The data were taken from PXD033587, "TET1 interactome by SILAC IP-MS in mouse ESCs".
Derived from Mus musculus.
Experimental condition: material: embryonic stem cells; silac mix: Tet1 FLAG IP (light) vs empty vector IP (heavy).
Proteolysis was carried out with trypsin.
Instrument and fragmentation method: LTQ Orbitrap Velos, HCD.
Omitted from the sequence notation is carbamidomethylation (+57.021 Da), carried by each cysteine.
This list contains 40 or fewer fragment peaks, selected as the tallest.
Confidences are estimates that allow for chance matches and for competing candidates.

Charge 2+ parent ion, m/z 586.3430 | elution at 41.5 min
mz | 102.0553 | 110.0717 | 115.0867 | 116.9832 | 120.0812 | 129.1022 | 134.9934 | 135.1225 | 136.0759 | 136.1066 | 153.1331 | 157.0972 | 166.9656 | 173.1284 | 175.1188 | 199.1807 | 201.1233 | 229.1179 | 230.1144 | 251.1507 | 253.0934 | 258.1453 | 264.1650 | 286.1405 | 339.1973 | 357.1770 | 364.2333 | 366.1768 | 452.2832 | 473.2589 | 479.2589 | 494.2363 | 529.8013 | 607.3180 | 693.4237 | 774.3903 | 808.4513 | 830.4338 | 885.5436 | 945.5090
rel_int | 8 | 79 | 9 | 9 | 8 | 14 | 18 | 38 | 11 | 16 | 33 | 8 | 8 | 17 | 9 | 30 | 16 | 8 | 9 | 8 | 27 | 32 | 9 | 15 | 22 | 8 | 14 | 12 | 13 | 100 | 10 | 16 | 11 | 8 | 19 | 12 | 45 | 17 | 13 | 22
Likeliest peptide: LLHDLQIGEK(+6.02) (secure, 99%)
Calculated mass: 1170.6704 Da; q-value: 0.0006; Species: Mus musculus; Precursor neutral mass: 1170.671 Da; Stretches of unproven order: L5-Q6, G8-E9
Ion assignments:
ion	m/z
Imm-E	102.06
Imm-H	110.07
y(1)-H2O	135.12
y(1)-NH3	136.11
y(1)	153.13
a(2)	199.18
int DL-CO	201.12
int DL	229.12
int LH	251.15
int HD	253.09
y(2)-H2O	264.17
y(3)	339.20
int DLQ	357.18
b(3)	364.23
int LHD	366.18
y(4)	452.28
y(8)^2	473.26
b(4)	479.26
int HDLQ	494.24
y(9)^2	529.80
y(6)	693.42
y(7)	808.45
y(8)	945.51